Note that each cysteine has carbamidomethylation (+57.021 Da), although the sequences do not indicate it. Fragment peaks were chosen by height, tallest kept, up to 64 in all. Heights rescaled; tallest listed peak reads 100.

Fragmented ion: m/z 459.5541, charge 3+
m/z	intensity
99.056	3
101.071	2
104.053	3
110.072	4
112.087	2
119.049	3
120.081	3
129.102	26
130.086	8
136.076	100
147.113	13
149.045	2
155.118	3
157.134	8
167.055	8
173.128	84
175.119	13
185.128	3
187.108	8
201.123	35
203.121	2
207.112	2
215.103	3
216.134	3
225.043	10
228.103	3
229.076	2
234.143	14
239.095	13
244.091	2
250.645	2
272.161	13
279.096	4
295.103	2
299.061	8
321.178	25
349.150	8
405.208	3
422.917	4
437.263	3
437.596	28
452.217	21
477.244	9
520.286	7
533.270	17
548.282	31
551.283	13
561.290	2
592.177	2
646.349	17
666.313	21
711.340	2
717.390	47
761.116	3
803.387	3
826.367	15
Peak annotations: 104.053 immonium M, 129.102 y1-H2O, 130.086 y1-NH3, 136.076 immonium Y, 147.113 y1, 187.108 int DV-CO, 215.103 int DV, 216.134 y2-H2O, 234.143 y2, 279.096 int YD, 321.178 y3, 349.150 int AYGG, 452.217 y4, 477.244 b5, 520.286 a6, 533.270 y5-H2O, 548.282 b6, 551.283 y5, 666.313 y6, 711.340 b7, 826.367 b8
Leading candidate: KAYGGAYDVMSSK
How sure: almost certain, 99%
Other possibilities: none found
PTMs: none
Elemental formula: C60H93N15O20S
Mass error: -2.7 ppm
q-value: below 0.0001
Protein match: Propionyl-CoA carboxylase beta chain (CCNA_02054, A0A0H3CB02)
Position in protein: 400-412
Observed mass: 1375.640 Da

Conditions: Biological source: Caulobacter vibrioides. Sample conditions: strain: NA1000 derivative; material: cells; extract: anti-FLAG co-immunoprecipitation after formaldehyde crosslinking. Digestion of the proteins employed trypsin. The measurements used Q Exactive Plus as the mass spectrometer and HCD for fragmentation.